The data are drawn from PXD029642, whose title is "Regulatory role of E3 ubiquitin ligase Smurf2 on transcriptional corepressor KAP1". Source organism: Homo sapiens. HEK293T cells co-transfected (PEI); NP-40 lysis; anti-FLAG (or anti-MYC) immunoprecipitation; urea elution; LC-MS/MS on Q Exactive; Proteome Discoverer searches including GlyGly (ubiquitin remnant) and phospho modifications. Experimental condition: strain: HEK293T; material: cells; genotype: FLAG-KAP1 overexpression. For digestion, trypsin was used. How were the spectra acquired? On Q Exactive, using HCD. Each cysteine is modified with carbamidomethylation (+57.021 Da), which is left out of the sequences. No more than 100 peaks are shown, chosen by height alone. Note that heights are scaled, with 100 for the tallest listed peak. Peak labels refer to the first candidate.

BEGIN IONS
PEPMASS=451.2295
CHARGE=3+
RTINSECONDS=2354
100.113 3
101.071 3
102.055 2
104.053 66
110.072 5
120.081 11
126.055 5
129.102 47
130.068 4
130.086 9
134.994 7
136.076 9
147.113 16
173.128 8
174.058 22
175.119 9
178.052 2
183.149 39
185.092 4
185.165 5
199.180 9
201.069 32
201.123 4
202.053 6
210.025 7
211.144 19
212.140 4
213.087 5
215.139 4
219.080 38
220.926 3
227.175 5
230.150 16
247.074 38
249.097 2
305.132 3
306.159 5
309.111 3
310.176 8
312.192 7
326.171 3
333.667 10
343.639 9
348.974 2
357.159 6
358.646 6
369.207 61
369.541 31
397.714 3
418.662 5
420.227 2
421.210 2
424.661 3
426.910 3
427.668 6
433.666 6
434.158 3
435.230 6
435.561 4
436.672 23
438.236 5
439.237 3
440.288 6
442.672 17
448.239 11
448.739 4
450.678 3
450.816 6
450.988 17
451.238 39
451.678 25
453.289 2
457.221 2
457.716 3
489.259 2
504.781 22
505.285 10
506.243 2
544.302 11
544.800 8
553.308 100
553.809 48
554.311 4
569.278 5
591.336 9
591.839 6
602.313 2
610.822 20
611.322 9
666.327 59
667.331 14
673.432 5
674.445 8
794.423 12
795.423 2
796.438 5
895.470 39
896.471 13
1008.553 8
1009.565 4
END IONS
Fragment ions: 147.113: y1 +K | 310.176: y2 +Y | 438.236: y3 +Q | 569.278: y4 +M | 666.327: y5 +P | 333.667: y5++ | 794.423: y6 +K | 397.714: y6++ | 895.470: y7 +T | 448.239: y7++ | 1008.553: y8 +L | 504.781: y8++ | 553.308: y9++ +P | 369.207: y9+++ | 610.822: y10++ +D | 247.074: b2 +MD | 129.102: y1-H2O | 130.086: y1-NH3 | 420.227: y3-H2O | 421.210: y3-NH3 | 544.302: y9-H2O++ | 602.313: y10-NH3++ | 219.080: a2 | 183.149: int PL-CO | 185.092: int DP-CO | 211.144: int PL | 212.140: int TK-H2O | 213.087: int DP | 215.139: int LT | 230.150: int TK | 312.192: int PLT | 326.171: int DPL | 357.159: int PMQ | 440.288: int PLTK | 101.071: Imm-Q | 104.053: Imm-M | 136.076: Imm-Y | 369.541: y9+++ isotope | 439.237: y3 isotope | 448.739: y7++ isotope | 505.285: y8++ isotope | 544.800: y9-H2O++ isotope | 553.809: y9++ isotope | 554.311: y9++ 2nd isotope | 611.322: y10++ isotope | 667.331: y5 isotope | 795.423: y6 isotope | 896.471: y7 isotope
Peptide call: MDPLTKPMQYK, 99%
Chemical formula: C60H98N14O17S2
Backbone bonds with an ion: 10 of 10
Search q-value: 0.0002
Organism: Homo sapiens
Stretches of unproven order: none